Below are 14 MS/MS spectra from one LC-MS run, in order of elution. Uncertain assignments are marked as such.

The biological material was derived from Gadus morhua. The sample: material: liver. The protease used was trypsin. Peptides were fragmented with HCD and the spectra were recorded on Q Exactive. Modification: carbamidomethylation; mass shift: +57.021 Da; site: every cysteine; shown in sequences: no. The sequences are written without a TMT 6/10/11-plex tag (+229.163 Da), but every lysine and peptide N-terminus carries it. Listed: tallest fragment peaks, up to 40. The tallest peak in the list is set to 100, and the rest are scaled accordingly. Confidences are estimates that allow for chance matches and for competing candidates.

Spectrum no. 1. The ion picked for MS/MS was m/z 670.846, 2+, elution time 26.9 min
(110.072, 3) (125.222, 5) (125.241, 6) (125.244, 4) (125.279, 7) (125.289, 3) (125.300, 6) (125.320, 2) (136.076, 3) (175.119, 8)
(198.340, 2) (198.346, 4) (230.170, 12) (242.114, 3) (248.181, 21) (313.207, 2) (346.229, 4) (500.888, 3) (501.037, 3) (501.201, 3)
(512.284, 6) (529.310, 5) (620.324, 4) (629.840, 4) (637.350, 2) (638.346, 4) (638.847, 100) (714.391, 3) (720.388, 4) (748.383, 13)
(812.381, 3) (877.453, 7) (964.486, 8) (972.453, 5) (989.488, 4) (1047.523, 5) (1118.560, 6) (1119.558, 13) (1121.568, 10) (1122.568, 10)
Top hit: M[+15.9949]SYGQPGSIR
Reliability: 0.90
Peaks accounted for: 136.08 -> Imm-Y, 175.12 -> y(1), 230.17 -> whole tag, 512.28 -> y(5)-NH3, 529.31 -> y(5), 620.32 -> b(4)-CH4SO, 638.85 -> prec-CH4SO^2, 714.39 -> y(7), 748.38 -> b(5)-CH4SO, 812.38 -> b(5), 877.45 -> y(8), 964.49 -> y(9), 989.49 -> b(8)-CH4SO

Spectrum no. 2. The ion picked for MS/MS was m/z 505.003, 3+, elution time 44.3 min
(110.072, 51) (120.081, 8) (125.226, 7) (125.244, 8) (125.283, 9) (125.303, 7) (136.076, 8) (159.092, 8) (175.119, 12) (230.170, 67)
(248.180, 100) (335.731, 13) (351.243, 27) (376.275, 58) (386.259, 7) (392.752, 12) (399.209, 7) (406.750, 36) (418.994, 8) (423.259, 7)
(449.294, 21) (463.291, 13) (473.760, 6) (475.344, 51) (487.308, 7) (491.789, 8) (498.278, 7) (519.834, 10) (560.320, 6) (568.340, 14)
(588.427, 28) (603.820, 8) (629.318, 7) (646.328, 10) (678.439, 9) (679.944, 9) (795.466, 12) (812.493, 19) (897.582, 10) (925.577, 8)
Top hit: RAQLNIIVK
Reliability: 0.98
Peaks accounted for: 230.17 -> whole tag, 376.28 -> y(1), 406.75 -> b(5)^2, 463.29 -> b(6)^2, 475.34 -> y(2), 519.83 -> b(7)^2, 568.34 -> b(3)-NH3, 588.43 -> y(3), 795.47 -> b(5)-NH3, 812.49 -> b(5), 897.58 -> a(6), 925.58 -> b(6)

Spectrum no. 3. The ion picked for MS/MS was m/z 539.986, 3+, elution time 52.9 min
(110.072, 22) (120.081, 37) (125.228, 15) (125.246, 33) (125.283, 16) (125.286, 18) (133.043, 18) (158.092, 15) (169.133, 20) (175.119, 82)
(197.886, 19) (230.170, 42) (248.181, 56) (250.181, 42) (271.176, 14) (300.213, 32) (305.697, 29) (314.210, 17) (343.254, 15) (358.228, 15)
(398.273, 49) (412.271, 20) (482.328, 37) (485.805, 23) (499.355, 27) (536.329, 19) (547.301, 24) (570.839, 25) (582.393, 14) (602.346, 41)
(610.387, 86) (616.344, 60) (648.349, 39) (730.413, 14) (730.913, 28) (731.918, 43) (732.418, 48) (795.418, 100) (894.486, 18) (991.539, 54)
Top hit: LRQPVFTCVLR
Reliability: 0.99
Peaks accounted for: 120.08 -> Imm-F, 133.04 -> Imm-C(cam), 158.09 -> y(1)-NH3, 175.12 -> y(1), 230.17 -> whole tag, 250.18 -> b(2)^2, 271.18 -> y(2)-NH3, 305.70 -> b(3)-NH3^2, 314.21 -> b(3)^2, 343.25 -> b(1), 412.27 -> b(5)^2, 482.33 -> b(2)-NH3, 485.81 -> b(6)^2, 499.36 -> b(2), 536.33 -> b(7)^2, 547.30 -> y(4), 610.39 -> b(3)-NH3, 616.34 -> b(8)^2, 648.35 -> y(5), 795.42 -> y(6), 894.49 -> y(7), 991.54 -> y(8)

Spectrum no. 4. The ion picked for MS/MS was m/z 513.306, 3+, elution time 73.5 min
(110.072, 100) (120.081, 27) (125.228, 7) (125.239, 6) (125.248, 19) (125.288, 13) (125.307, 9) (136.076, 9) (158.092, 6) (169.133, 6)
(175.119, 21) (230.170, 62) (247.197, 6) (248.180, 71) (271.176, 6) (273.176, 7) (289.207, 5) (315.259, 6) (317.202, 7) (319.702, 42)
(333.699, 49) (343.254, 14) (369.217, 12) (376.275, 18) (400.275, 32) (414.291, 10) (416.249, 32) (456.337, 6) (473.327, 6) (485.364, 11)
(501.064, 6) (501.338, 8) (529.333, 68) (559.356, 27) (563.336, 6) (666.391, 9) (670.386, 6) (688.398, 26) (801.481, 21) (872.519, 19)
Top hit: WIHALEGTILR
Reliability: 0.99
Peaks accounted for: 110.07 -> Imm-H, 158.09 -> y(1)-NH3, 175.12 -> y(1), 230.17 -> whole tag, 271.18 -> y(2)-NH3, 333.70 -> b(3)^2, 369.22 -> b(4)^2, 416.25 -> b(1), 501.34 -> a(2), 529.33 -> b(2), 559.36 -> y(5), 666.39 -> b(3), 670.39 -> y(6)-H2O, 688.40 -> y(6), 801.48 -> y(7), 872.52 -> y(8)

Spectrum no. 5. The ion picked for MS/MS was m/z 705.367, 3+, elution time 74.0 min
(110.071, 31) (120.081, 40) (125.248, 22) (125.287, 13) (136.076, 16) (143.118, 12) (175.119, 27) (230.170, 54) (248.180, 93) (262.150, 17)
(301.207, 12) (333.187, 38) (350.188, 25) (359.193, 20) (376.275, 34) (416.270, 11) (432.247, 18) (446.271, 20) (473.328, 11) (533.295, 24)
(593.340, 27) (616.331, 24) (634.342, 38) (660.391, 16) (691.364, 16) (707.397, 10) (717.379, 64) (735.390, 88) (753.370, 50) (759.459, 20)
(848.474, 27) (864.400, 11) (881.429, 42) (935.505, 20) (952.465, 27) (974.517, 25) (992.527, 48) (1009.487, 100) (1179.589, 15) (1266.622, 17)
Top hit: AMTTTLSGLGAQCFIASR
Reliability: 0.99
Peaks accounted for: 120.08 -> Imm-F, 175.12 -> y(1), 230.17 -> whole tag, 262.15 -> y(2), 301.21 -> b(1), 333.19 -> y(3), 359.19 -> int(TLSG), 432.25 -> b(2), 446.27 -> y(4), 533.30 -> b(3), 593.34 -> y(5), 616.33 -> b(4)-H2O, 634.34 -> b(4), 707.40 -> a(5), 717.38 -> b(5)-H2O, 735.39 -> b(5), 753.37 -> y(6), 848.47 -> b(6), 864.40 -> y(7)-NH3, 881.43 -> y(7), 935.51 -> b(7), 952.47 -> y(8), 974.52 -> b(8)-H2O, 992.53 -> b(8), 1009.49 -> y(9), 1179.59 -> y(11), 1266.62 -> y(12)

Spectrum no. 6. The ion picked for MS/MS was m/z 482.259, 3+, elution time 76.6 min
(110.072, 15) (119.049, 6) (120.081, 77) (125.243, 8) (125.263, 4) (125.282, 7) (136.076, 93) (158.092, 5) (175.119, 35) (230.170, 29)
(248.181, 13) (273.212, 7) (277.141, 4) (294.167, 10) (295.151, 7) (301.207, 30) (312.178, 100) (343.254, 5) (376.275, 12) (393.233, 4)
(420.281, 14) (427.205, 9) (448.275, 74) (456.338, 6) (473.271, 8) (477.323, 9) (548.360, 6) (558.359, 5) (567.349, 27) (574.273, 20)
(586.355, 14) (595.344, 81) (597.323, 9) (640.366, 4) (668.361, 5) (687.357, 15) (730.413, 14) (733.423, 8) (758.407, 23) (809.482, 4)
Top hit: AFFYLFDHR
Reliability: 0.99
Peaks accounted for: 110.07 -> Imm-H, 120.08 -> Imm-F, 136.08 -> Imm-Y, 158.09 -> y(1)-NH3, 175.12 -> y(1), 230.17 -> whole tag, 273.21 -> a(1), 294.17 -> y(2)-H2O, 295.15 -> y(2)-NH3, 301.21 -> b(1), 312.18 -> y(2), 420.28 -> a(2), 427.21 -> y(3), 448.28 -> b(2), 567.35 -> a(3), 574.27 -> y(4), 595.34 -> b(3), 687.36 -> y(5), 730.41 -> a(4), 758.41 -> b(4)

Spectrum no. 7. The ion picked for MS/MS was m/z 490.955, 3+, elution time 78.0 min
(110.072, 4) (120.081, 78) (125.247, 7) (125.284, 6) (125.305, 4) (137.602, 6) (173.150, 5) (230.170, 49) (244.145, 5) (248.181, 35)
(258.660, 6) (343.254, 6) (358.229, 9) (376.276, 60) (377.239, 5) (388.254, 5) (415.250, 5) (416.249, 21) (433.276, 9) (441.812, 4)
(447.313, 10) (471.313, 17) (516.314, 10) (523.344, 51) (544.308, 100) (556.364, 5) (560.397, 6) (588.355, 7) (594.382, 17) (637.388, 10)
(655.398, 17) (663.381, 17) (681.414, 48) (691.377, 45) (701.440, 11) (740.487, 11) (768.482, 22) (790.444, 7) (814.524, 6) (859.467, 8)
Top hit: WQFVSAFK
Reliability: 0.99
Peaks accounted for: 120.08 -> Imm-F, 230.17 -> whole tag, 376.28 -> y(1), 388.25 -> a(1), 416.25 -> b(1), 516.31 -> a(2), 523.34 -> y(2), 544.31 -> b(2), 594.38 -> y(3), 663.38 -> a(3), 681.41 -> y(4), 691.38 -> b(3), 790.44 -> b(4), 859.47 -> b(5)-H2O
Further peaks fit a co-eluting peptide: TGLSLLVIAK [z=3] - 447.31 -> y(2), 560.40 -> y(3), 588.36 -> b(4), 701.44 -> b(5), 814.52 -> b(6)

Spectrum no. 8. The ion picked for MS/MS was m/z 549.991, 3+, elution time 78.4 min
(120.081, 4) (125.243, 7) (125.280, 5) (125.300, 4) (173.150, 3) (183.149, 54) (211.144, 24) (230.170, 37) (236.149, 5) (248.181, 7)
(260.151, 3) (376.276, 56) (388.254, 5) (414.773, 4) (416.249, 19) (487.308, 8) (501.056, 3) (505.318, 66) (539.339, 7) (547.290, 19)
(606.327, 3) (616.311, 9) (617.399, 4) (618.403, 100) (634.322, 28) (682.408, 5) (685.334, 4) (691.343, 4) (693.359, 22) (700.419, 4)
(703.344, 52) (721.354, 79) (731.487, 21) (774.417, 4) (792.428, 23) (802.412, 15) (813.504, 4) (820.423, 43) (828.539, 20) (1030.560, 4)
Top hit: WMSSVPILEK
Reliability: 0.99
Peaks accounted for: 183.15 -> int(PI-CO), 211.14 -> int(PI), 230.17 -> whole tag, 376.28 -> y(1), 388.25 -> a(1), 414.77 -> y(5)^2, 416.25 -> b(1), 487.31 -> y(2)-H2O, 505.32 -> y(2), 547.29 -> b(2), 606.33 -> a(3), 616.31 -> b(3)-H2O, 618.40 -> y(3), 634.32 -> b(3), 693.36 -> a(4), 703.34 -> b(4)-H2O, 721.35 -> b(4), 731.49 -> y(4), 792.43 -> a(5), 802.41 -> b(5)-H2O, 820.42 -> b(5), 828.54 -> y(5), 1030.56 -> b(7)

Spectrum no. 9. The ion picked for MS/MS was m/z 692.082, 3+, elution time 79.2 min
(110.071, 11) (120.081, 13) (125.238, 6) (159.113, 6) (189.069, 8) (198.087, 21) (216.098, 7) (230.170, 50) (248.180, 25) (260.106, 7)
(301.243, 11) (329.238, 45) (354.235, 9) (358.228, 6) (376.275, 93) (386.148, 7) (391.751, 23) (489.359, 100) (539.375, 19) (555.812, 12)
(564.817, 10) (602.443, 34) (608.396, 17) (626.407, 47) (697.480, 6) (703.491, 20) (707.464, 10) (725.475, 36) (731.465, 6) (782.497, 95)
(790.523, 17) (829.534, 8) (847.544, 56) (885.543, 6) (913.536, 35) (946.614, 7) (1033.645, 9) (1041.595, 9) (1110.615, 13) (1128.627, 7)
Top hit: VPLSVGMQSVGSTLLK
Reliability: 0.99
Peaks accounted for: 189.07 -> int(GM), 198.09 -> int(QS-H2O), 216.10 -> int(QS), 230.17 -> whole tag, 260.11 -> int(MQ), 301.24 -> a(1), 329.24 -> b(1), 376.28 -> y(1), 489.36 -> y(2), 539.38 -> b(3), 602.44 -> y(3), 608.40 -> b(4)-H2O, 626.41 -> b(4), 697.48 -> a(5), 703.49 -> y(4), 707.46 -> b(5)-H2O, 725.48 -> b(5), 782.50 -> b(6), 790.52 -> y(5), 829.53 -> y(6)-H2O, 847.54 -> y(6), 885.54 -> a(7), 913.54 -> b(7), 946.61 -> y(7), 1033.65 -> y(8), 1041.60 -> b(8), 1110.62 -> b(9)-H2O, 1128.63 -> b(9)

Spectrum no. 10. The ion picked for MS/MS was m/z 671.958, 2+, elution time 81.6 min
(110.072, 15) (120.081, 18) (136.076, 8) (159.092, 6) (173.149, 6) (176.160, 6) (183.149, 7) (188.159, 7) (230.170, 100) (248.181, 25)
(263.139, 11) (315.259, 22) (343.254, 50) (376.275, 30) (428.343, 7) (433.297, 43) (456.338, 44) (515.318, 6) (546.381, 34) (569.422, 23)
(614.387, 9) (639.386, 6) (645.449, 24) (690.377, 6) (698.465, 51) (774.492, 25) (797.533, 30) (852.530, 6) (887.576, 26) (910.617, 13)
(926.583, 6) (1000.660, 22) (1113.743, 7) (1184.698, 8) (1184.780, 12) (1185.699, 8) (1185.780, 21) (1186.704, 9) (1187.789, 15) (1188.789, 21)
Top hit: LLLEVIGK
Reliability: 0.99
Peaks accounted for: 230.17 -> whole tag, 315.26 -> a(1), 343.25 -> b(1), 376.28 -> y(1), 428.34 -> a(2), 433.30 -> y(2), 456.34 -> b(2), 546.38 -> y(3), 569.42 -> b(3), 645.45 -> y(4), 698.47 -> b(4), 774.49 -> y(5), 797.53 -> b(5), 887.58 -> y(6), 910.62 -> b(6), 1000.66 -> y(7)

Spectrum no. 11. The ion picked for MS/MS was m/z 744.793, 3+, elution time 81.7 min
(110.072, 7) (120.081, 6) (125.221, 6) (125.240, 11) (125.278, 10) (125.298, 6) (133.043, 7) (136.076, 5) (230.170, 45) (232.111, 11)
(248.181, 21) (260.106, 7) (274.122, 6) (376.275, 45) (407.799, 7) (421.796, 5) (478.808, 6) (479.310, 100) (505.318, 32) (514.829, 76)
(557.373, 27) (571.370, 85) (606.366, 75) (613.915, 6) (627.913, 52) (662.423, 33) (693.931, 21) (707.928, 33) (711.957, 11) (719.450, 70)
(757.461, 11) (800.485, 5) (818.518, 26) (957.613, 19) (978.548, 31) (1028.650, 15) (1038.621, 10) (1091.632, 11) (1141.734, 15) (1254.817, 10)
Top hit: VKGVDALLCVLTEK
Reliability: 0.99
Peaks accounted for: 133.04 -> Imm-C(cam), 230.17 -> whole tag, 232.11 -> int(CV-CO), 260.11 -> int(CV), 274.12 -> int(LC), 376.28 -> y(1), 421.80 -> b(4)^2, 479.31 -> b(5)^2, 505.32 -> y(2), 514.83 -> b(6)^2, 571.37 -> b(7)^2, 606.37 -> y(3), 627.91 -> b(8)^2, 707.93 -> b(9)^2, 719.45 -> y(4), 757.46 -> b(10)^2, 818.52 -> y(5), 957.61 -> b(5), 978.55 -> y(6), 1028.65 -> b(6), 1091.63 -> y(7), 1141.73 -> b(7), 1254.82 -> b(8)

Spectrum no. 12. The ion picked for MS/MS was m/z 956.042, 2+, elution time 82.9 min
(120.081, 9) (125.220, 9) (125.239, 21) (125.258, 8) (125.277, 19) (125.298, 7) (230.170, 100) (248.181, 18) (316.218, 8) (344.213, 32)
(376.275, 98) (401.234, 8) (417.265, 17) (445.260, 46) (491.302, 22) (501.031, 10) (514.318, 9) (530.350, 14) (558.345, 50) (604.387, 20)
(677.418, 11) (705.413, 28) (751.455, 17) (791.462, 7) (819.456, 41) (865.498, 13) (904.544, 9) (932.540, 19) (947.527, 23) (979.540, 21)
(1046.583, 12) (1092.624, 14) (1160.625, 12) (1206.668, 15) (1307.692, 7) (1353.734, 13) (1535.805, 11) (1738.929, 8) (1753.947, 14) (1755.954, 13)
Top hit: NTLFNLNNFLDK
Reliability: 0.99
Peaks accounted for: 120.08 -> Imm-F, 230.17 -> whole tag, 316.22 -> a(1), 344.21 -> b(1), 376.28 -> y(1), 417.27 -> a(2), 445.26 -> b(2), 491.30 -> y(2), 530.35 -> a(3), 558.35 -> b(3), 604.39 -> y(3), 677.42 -> a(4), 705.41 -> b(4), 751.46 -> y(4), 791.46 -> a(5), 819.46 -> b(5), 865.50 -> y(5), 904.54 -> a(6), 932.54 -> b(6), 947.53 -> prec-NH3^2, 979.54 -> y(6), 1046.58 -> b(7), 1092.62 -> y(7), 1160.63 -> b(8), 1206.67 -> y(8), 1307.69 -> b(9), 1353.73 -> y(9), 1535.81 -> b(11)

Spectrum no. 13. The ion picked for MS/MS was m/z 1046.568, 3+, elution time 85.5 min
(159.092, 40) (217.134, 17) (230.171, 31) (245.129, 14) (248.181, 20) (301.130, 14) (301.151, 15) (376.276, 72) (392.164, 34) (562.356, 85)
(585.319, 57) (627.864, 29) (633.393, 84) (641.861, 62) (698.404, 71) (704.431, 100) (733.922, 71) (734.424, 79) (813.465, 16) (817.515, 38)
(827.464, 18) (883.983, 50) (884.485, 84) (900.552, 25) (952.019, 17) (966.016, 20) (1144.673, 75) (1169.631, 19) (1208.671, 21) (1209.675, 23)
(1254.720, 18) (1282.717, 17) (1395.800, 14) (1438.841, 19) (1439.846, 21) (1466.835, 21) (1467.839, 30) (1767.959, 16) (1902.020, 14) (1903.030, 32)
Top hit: REPLGVCAGILAWNYPFM[+15.9949]IAAWK
Reliability: 0.99
Peaks accounted for: 159.09 -> Imm-W, 217.13 -> int(PF-CO), 230.17 -> whole tag, 245.13 -> int(PF), 301.13 -> int(WN), 376.28 -> y(1), 392.16 -> int(PFM[+15.9949]), 562.36 -> y(2), 585.32 -> b(9)^2, 633.39 -> y(3), 641.86 -> b(10)^2, 698.40 -> b(11)^2, 704.43 -> y(4), 733.92 -> b(12)^2, 734.42 -> b(12)^2 iso1, 817.52 -> y(5), 883.98 -> b(14)^2, 884.49 -> b(14)^2 iso1, 900.55 -> y(6)-CH4SO, 1144.67 -> y(8)-CH4SO, 1169.63 -> b(9), 1208.67 -> y(8), 1209.68 -> y(8) iso1, 1254.72 -> a(10), 1282.72 -> b(10), 1395.80 -> b(11), 1438.84 -> a(12), 1439.85 -> a(12) iso1, 1466.84 -> b(12), 1467.84 -> b(12) iso1

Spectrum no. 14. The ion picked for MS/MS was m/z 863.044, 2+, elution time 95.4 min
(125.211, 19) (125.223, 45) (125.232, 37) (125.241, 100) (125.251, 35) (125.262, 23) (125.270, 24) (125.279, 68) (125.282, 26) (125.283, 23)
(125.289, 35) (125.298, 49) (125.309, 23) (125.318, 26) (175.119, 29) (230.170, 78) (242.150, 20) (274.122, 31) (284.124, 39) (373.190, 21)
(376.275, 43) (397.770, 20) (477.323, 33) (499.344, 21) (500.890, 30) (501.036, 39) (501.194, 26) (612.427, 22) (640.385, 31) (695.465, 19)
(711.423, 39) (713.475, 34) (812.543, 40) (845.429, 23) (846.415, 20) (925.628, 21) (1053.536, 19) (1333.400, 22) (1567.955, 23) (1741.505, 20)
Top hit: LEAVALINLLLSAR
Reliability: 0.60
Peaks accounted for: 175.12 -> y(1), 230.17 -> whole tag